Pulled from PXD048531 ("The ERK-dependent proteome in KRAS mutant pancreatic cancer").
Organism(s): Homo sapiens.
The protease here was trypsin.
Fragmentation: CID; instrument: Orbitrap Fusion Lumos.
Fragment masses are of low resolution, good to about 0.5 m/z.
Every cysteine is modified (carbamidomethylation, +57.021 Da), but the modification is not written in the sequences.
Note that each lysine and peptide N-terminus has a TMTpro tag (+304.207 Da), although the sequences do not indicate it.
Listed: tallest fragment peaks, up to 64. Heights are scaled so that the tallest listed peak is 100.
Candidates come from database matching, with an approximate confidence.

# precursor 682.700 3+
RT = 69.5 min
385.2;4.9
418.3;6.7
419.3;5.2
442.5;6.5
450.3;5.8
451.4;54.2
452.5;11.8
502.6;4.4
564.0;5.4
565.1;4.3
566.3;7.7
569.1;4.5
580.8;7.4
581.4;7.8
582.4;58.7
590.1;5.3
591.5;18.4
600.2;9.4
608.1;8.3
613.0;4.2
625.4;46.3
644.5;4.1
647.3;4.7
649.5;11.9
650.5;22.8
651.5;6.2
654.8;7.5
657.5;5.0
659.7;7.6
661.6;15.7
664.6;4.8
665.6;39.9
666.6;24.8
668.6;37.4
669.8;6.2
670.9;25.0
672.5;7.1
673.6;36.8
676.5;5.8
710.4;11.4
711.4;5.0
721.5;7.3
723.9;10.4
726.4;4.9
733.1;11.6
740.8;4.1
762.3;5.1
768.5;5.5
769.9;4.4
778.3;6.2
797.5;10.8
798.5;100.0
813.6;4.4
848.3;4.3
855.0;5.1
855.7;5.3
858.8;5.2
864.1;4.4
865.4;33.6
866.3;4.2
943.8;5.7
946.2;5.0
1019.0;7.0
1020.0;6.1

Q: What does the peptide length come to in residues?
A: 13 residues in total.

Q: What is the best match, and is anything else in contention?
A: SLCLSPSEASQMK (very strong)

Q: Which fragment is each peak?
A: {"798.5": "b12 2+", "582.4": "y2", "451.4": "y1", "625.4": "b9 2+", "668.6": "b10 2+", "865.4": "b5", "591.5": "y8 2+", "452.5": "y1 iso1", "733.1": "b11 2+", "710.4": "y3", "797.5": "y4", "723.9": "b11-H2O 2+", "711.4": "y3 iso1", "647.3": "b3-H2O", "866.3": "b5 iso1"}

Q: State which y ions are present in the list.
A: y1, y2, y3, y4 and y8.

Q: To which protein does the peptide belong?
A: Anaphase-promoting complex subunit 1 (ANAPC1, Q9H1A4), residues 727 to 739.

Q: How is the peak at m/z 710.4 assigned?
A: m/z 710.4 is labelled y3, which refers to the last 3 residues (QMK), charge 1+.